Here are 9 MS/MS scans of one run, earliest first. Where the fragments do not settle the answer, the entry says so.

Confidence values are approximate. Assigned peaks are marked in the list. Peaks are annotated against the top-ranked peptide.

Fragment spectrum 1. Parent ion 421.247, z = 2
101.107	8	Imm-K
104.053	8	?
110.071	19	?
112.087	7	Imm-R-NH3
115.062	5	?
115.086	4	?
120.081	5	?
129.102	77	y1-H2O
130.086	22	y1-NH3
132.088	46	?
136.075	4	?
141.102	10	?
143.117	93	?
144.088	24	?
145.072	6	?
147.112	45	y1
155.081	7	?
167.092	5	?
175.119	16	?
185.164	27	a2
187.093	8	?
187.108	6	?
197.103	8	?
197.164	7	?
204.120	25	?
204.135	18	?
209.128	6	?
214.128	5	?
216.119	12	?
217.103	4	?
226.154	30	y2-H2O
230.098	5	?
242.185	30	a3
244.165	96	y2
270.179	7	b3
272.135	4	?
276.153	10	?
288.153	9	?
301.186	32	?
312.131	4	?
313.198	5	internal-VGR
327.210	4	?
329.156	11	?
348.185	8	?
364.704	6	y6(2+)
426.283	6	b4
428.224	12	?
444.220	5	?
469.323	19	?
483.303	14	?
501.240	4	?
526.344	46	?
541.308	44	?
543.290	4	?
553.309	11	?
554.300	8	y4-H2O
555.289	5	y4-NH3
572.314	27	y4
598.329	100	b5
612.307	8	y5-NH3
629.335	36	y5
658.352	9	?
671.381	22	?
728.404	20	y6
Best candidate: LVGRD(cam)PK
Estimated probability: 65%
Next best: (cam)-LVGRDPK 5%; other 30%

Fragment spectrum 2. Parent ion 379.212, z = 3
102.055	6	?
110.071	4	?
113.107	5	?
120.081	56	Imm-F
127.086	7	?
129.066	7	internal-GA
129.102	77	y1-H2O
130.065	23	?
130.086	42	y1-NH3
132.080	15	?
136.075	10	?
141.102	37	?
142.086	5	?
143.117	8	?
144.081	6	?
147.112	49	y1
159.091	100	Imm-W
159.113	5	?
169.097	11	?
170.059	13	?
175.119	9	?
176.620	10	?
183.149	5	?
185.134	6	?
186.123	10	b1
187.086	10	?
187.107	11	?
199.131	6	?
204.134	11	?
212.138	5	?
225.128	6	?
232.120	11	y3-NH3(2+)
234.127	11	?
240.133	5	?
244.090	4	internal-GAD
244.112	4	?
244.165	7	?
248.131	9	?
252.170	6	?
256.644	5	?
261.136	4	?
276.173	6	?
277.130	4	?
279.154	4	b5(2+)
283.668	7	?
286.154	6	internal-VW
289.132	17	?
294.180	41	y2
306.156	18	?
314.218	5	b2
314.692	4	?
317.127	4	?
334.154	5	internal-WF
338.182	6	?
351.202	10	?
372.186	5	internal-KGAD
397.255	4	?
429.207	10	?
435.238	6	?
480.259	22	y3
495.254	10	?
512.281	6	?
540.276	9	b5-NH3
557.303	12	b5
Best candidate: (cam)-KKGADVWFK
Estimated probability: 50%
Next best: K(cam)KGADVWFK 25%; other 25%

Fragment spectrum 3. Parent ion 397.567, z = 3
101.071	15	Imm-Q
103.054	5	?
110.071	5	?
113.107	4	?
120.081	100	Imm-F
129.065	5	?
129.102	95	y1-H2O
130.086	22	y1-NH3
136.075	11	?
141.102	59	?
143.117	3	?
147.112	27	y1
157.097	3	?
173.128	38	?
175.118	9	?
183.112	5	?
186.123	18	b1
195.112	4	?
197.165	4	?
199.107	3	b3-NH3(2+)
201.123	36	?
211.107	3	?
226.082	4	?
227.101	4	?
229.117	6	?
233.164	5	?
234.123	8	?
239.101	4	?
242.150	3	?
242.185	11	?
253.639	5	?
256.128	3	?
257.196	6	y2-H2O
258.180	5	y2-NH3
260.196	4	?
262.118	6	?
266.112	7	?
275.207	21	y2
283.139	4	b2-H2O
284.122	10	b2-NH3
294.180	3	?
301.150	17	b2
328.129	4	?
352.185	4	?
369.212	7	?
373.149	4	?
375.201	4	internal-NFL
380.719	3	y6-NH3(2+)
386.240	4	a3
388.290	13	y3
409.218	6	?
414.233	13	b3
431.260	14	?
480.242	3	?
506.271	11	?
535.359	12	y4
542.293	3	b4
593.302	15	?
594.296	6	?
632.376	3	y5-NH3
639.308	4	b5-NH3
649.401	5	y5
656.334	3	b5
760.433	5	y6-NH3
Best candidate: (cam)-KDLQNFLKK
Estimated probability: 55%
Next best: K(cam)DLQNFLKK 15%; other 30%

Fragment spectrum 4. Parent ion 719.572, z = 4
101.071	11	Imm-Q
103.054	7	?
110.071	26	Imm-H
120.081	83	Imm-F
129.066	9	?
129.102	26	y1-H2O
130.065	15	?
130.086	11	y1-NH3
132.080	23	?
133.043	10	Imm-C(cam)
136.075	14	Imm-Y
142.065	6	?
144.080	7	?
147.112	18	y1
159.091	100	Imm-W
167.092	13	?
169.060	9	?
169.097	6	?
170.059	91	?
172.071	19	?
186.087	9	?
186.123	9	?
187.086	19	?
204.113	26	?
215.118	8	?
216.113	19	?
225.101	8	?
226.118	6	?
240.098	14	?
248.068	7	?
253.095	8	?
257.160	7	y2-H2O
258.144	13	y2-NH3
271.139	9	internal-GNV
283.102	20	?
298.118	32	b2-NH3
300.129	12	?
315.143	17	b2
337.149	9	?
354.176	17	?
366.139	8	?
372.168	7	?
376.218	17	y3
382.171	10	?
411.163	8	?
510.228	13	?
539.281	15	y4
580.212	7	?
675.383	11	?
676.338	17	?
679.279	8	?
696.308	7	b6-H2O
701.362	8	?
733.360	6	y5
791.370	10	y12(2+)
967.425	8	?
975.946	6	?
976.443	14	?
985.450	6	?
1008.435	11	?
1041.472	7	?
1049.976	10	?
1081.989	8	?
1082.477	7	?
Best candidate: WQEGNVFSC(cam)SVM(ox)HEALHNH(cam)YTQK
Estimated probability: 15%
Next best: WQEGNVFSC(cam)SVM(ox)HEALH(cam)NHYTQK 15%; WQEGNVFSC(cam)SVM(ox)H(cam)EALHNHYTQK 5%; other 65%

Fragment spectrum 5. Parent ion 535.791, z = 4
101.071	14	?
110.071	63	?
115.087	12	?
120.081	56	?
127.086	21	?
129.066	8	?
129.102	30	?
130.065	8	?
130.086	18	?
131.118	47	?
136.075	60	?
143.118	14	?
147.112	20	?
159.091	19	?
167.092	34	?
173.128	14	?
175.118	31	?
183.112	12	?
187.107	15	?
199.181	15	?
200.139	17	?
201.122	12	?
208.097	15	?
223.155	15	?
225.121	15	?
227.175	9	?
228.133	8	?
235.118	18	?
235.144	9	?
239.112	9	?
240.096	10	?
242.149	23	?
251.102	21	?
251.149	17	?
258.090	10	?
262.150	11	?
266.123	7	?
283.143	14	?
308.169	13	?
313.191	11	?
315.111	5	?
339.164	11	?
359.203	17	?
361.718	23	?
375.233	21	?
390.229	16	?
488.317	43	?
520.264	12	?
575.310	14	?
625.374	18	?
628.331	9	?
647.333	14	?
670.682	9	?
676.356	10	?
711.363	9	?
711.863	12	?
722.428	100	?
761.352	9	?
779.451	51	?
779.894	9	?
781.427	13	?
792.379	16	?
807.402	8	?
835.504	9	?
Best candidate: no peptide assigned

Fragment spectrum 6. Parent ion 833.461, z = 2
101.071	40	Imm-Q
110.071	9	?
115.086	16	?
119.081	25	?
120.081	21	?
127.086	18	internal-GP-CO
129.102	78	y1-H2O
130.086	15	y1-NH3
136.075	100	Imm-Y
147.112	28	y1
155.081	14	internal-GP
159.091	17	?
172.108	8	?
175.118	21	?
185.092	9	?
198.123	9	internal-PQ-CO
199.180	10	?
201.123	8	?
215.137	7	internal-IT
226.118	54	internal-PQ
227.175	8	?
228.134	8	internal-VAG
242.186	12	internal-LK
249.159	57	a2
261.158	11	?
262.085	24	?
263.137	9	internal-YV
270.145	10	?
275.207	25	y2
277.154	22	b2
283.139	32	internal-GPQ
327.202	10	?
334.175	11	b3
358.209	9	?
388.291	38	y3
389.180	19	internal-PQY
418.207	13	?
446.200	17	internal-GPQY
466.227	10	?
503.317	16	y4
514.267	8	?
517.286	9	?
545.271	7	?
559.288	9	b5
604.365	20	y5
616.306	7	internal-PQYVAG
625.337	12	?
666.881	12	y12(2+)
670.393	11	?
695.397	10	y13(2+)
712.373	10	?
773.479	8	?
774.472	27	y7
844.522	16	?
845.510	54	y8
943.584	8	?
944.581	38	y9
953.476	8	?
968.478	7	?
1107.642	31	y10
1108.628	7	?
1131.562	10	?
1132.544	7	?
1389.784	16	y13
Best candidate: YLGPQYVAGITN(deam)LKK
Estimated probability: 99%

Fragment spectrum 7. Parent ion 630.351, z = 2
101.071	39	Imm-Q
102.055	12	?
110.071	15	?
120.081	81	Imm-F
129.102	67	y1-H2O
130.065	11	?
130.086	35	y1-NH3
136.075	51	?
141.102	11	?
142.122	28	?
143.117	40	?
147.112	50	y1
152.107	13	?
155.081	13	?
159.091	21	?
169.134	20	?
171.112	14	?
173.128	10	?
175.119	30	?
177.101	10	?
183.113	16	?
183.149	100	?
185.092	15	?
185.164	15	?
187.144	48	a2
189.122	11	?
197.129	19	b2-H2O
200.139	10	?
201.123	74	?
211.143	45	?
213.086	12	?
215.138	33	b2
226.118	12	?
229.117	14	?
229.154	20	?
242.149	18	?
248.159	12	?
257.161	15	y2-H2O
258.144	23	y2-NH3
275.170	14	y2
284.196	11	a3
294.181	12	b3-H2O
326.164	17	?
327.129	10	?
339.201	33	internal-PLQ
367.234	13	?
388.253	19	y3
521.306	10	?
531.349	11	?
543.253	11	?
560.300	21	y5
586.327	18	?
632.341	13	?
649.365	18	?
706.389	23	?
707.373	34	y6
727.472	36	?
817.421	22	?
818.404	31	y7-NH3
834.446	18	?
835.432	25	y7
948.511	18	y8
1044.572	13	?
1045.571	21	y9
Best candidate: LTPLQFGN(deam)LQK
Estimated probability: 98%

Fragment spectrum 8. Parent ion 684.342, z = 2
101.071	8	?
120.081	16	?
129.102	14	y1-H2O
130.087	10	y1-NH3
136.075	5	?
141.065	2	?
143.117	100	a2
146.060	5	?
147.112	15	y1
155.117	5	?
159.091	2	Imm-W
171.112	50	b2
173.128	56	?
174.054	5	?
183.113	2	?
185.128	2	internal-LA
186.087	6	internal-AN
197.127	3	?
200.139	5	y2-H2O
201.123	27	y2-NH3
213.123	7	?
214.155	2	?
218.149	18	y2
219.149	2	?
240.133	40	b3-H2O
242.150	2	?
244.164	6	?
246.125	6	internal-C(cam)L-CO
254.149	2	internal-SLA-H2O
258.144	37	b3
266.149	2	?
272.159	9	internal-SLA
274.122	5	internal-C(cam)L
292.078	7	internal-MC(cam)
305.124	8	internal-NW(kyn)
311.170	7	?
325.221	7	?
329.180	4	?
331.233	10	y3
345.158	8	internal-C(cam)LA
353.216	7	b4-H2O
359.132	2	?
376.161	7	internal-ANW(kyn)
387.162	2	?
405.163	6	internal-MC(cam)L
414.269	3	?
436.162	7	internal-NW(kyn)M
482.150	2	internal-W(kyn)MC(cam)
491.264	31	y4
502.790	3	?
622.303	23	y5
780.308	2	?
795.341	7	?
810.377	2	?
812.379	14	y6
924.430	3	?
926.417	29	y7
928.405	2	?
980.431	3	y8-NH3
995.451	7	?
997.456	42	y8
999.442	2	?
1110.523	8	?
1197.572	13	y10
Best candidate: GISLANW(kyn)MC(cam)LAK
Estimated probability: 90%

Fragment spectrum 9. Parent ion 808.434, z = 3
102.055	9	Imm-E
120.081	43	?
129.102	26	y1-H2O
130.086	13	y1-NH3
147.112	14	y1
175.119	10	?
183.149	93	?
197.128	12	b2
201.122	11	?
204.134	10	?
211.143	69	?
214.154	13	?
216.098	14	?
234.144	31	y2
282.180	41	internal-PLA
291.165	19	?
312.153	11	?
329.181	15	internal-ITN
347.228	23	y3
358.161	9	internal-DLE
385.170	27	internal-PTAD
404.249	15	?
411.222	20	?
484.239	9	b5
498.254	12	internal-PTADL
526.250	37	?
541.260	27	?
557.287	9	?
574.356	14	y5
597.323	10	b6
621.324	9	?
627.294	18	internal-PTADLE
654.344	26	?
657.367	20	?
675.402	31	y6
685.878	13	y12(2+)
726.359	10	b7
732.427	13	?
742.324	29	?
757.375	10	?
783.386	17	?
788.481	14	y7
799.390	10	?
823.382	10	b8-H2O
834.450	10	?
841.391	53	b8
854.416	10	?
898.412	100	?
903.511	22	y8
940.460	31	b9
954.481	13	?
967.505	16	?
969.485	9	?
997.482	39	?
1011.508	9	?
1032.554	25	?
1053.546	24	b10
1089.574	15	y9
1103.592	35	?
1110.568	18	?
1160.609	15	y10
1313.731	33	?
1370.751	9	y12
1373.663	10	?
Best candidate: VPTADLEDVLPLAE(cam)DITNILSK
Estimated probability: 30%
Next best: VPTADLE(cam)DVLPLAEDITNILSK 10%; VPTAD(cam)LEDVLPLAEDITNILSK 10%; VPTADLED(cam)VLPLAEDITNILSK 5%; other 45%

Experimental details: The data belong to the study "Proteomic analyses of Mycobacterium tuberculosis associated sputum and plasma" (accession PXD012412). The study covers Mycobacterium tuberculosis and Homo sapiens. Proteins were subjected to digestion with trypsin. Instrument = Q Exactive; fragmentation = HCD.